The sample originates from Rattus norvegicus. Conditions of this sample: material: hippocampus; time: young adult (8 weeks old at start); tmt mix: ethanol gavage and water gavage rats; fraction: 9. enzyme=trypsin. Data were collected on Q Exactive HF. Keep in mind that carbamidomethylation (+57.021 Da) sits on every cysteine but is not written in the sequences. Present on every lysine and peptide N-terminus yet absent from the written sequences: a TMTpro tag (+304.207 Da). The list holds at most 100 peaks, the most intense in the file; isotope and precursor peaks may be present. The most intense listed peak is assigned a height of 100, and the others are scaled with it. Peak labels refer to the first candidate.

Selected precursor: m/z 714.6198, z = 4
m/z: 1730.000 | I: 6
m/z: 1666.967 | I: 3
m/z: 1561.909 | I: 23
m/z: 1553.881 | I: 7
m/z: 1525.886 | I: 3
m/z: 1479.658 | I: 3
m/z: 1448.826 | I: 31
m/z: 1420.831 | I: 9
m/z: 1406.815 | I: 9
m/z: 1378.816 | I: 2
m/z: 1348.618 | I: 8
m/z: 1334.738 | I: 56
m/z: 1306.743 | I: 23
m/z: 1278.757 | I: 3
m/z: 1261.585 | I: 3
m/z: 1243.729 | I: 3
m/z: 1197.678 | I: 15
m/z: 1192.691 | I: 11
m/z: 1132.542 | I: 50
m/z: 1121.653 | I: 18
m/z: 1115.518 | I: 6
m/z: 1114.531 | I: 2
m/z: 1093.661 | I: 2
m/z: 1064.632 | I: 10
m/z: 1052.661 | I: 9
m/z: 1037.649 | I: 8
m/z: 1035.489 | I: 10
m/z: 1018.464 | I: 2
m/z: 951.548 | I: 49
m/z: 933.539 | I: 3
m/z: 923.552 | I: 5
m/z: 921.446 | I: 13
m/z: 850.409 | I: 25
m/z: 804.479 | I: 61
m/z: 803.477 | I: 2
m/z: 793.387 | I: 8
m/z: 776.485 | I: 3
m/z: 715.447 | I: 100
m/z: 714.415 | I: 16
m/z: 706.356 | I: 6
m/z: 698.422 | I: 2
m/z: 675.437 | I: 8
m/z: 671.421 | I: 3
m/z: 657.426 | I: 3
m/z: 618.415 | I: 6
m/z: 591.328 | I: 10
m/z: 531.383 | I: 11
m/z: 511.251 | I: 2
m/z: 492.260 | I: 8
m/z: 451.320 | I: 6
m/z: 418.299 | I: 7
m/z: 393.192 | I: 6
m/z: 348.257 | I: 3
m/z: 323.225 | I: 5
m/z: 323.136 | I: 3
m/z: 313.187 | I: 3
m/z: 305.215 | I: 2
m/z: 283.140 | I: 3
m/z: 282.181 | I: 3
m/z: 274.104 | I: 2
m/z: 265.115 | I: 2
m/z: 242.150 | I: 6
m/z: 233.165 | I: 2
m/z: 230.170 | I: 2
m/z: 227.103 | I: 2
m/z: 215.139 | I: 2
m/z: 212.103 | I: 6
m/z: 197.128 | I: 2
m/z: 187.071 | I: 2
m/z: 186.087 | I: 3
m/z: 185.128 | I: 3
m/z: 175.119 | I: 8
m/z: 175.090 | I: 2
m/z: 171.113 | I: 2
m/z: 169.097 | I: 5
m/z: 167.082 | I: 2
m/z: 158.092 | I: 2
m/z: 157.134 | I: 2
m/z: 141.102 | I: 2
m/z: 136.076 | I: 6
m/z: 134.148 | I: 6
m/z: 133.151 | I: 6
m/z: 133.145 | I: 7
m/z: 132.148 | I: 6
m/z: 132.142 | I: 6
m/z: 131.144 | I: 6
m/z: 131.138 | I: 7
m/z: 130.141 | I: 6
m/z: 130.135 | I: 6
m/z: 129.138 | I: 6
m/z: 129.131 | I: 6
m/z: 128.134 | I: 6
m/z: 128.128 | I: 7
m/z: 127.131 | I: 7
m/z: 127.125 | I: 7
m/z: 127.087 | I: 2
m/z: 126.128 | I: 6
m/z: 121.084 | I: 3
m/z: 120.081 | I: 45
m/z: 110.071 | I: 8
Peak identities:
y1: 175.119
y3: 393.192
y4: 492.260
y5: 591.328
y6: 706.356
y7: 793.387
y8: 850.409
y9: 921.446
y10: 1035.489
y11: 1132.542
y12: 1261.585
y13: 1348.618
y14: 1479.658
b1: 418.299
b2: 531.383
b3: 618.415
b4: 675.437
b5: 804.479
b6: 951.548
b7: 1064.632
b8: 1121.653
b9: 1192.691
y1-NH3: 158.092
y10-NH3: 1018.464
y11-H2O: 1114.531
y11-NH3: 1115.518
b4-H2O: 657.426
b6-H2O: 933.539
a5: 776.485
a6: 923.552
a8: 1093.661
int AL-CO: 157.134
int IG: 171.113
int AL: 185.128
int NA: 186.087
int GE: 187.071
int PN: 212.103
int EP: 227.103
int IGA: 242.150
int SGE: 274.104
int PNA: 283.140
int GALA: 313.187
Imm-F: 120.081
intact tag: 305.215
tag reporter: 126.128
tag reporter: 127.125
tag reporter: 127.131
tag reporter: 128.128
tag reporter: 128.134
tag reporter: 129.131
tag reporter: 129.138
tag reporter: 130.135
tag reporter: 130.141
tag reporter: 131.138
tag reporter: 131.144
tag reporter: 132.142
tag reporter: 132.148
tag reporter: 133.145
tag reporter: 133.151
tag reporter: 134.148
Imm-F M+1: 121.084
Candidates, best first:
1) LISGEFIGALAMSEPNAGSDVVSMR	99%
Modifications: only the fixed ones; Monoisotopic mass: 2854.4530 Da; Precursor mass error: -1.0 ppm; Explained intensity: 58%; Cleavages seen: 22 of 24; Organism: Rattus norvegicus; Residues the ladder does not order: L10-A11, S23-M24